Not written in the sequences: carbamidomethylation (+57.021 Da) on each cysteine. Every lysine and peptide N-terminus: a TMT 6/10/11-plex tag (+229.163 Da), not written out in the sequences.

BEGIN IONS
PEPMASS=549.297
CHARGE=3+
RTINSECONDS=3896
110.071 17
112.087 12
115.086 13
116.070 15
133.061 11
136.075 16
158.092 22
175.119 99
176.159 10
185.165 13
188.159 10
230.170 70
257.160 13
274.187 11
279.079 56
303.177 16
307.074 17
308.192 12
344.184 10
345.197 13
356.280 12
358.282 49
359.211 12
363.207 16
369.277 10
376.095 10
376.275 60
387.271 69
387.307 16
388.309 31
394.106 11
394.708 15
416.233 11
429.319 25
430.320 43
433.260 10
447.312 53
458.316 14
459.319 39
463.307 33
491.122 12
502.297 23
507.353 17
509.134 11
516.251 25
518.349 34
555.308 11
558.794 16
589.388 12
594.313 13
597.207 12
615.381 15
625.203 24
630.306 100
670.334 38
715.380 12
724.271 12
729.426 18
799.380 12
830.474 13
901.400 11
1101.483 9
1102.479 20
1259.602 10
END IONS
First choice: EGRDETNLDLVR 0.99
Mods: only the fixed ones; Formula: C65[13C]4H117N20[15N]O25; Theoretical neutral mass: 1644.8634 Da; Intensity explained: 41%; Bonds covered: 10 of 11; From protein: DNA repair endonuclease XPF (ERCC4, Q92889); Protein's organism: Homo sapiens; Residues whose order the peaks leave open: R3-D4
Ion assignments: 112.09 (imm R-NH3), 158.09 (y1-NH3), 175.12 (y1), 230.17 (cleaved tag), 257.16 (y2-NH3), 274.19 (y2), 308.19 (y5^2+), 344.18 (b4^2+), 359.21 (b1), 387.27 (y3), 416.23 (b2), 502.30 (y4), 516.25 (b7^2+), 555.31 (b3-NH3), 615.38 (y5), 630.31 (b9^2+), 670.33 (b4-NH3), 729.43 (y6), 799.38 (b5-NH3), 830.47 (y7), 1259.60 (b9)

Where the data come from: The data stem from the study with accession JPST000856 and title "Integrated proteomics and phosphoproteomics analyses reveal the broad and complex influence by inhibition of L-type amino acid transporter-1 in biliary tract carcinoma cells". Species sampled: Homo sapiens. The sample: strain: KKU-100; material: biliary tract cancer cells; extract: whole proteome. Peptides were generated by digestion with trypsin. For these measurements the instrument was Q Exactive.